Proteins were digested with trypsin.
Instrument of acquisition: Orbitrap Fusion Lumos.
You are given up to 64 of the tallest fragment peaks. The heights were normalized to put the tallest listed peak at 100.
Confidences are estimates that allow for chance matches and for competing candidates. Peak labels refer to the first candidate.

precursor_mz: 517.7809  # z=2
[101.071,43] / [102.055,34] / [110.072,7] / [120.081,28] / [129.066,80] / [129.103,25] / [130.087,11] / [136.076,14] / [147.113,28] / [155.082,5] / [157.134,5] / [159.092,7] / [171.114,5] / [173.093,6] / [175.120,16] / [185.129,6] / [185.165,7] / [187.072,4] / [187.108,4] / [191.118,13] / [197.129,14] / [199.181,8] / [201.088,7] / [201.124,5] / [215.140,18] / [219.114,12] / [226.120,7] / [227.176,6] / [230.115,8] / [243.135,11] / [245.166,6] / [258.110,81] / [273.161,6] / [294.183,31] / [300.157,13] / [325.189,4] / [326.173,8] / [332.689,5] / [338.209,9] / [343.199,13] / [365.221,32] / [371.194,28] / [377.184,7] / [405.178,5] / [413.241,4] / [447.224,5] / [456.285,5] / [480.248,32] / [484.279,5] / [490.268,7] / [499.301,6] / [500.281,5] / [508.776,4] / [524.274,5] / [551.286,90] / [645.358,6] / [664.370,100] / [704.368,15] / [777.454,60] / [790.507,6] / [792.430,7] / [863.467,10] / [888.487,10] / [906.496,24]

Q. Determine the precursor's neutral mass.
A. In daltons, 1033.547, from (m/z − 1.00728) × 2.

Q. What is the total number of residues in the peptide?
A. It contains 10 residues.

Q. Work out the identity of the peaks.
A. {"y1": 147.113, "y2": 294.183, "y3": 365.221, "y4": 480.248, "y5": 551.286, "y6": 664.370, "y6++": 332.689, "y7": 777.454, "y8": 906.496, "b2": 129.066, "b3": 258.110, "b4": 371.194, "b5": 484.279, "y1-H2O": 129.103, "y1-NH3": 130.087, "y8-H2O": 888.487, "a2": 101.071, "a3": 230.115, "a4": 343.199, "a5": 456.285, "prec-H2O++": 508.776, "int(LA-CO)": 157.134, "int(AE-CO)": 173.093, "int(LA)": 185.129, "int(AN(deam))": 187.072, "int(AF-CO)": 191.118, "int(LL-CO)": 199.181, "int(AE)": 201.088, "int(EL-CO)": 215.140, "int(AF)": 219.114, "int(LL)": 227.176, "int(EL)": 243.135, "int(LAN(deam))": 300.157, "int(AN(deam)AF)": 405.178, "int(LLAN(deam))": 413.241, "immonium E": 102.055, "immonium F": 120.081}

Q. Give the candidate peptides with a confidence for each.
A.
1. GAELLAN(deam)AFK (99%)

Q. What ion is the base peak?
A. The ion y6 accounts for m/z 664.370: the last 6 residues (LANAFK), charge 1+.